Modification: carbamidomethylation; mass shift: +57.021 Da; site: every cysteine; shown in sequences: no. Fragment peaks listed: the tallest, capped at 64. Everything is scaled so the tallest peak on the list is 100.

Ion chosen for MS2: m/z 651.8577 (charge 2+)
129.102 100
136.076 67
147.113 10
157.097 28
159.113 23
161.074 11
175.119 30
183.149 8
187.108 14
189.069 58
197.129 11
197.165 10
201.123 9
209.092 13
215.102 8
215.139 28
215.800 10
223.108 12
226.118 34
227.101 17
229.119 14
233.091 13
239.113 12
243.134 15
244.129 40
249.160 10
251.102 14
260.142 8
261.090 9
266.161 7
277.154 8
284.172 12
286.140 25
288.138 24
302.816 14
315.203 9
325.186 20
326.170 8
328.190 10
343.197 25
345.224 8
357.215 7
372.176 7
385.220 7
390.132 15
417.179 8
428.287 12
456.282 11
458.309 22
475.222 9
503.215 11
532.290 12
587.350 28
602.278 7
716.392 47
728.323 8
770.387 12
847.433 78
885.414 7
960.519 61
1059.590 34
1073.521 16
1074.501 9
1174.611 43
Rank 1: KDVLMEEIVAR
Confidence: near certain
Mods: none
Elemental formula: C56H99N15O18S
Calculated monoisotopic mass: 1301.7013 Da
Protein match: Phosphate acetyltransferase (pta, B4EZE0)
Residues: 82-92
Ion assignments: y1 at 175.119, int DV-CO at 187.108, int DV at 215.102, int EI-CO at 215.139, b2-H2O at 226.118, b2-NH3 at 227.101, int EI at 243.134, b2 at 244.129, int ME at 261.090, a3 at 315.203, b3-H2O at 325.186, b3-NH3 at 326.170, b3 at 343.197, y3 at 345.224, int EEI at 372.176, int MEE at 390.132, a4 at 428.287, b4 at 456.282, y4 at 458.309, int LMEE at 503.215, y5 at 587.350, y6 at 716.392, y7 at 847.433, y8 at 960.519, y9 at 1059.590, y10 at 1174.611
Probable co-eluting peptide: MGVEIYSVSTDTHFTHK (3+), giving y1 at 147.113, b2 at 189.069, y2 at 284.172, b3 at 288.138, y3 at 385.220, b4 at 417.179, y4 at 532.290, y7 at 885.414

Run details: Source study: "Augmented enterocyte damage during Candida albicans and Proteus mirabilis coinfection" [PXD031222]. The study covers Candida albicans and Proteus mirabilis HI4320. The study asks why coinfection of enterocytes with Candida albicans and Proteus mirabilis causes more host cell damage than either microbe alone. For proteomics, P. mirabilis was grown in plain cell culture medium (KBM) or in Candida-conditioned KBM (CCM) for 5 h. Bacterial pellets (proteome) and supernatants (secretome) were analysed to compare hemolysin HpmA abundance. Sample details: strain: HI4320; medium: KBM cell culture medium; treatment: none (unconditioned medium); time: 5 h. Protein digestion was performed with trypsin. The instrument in this experiment was Q Exactive HF.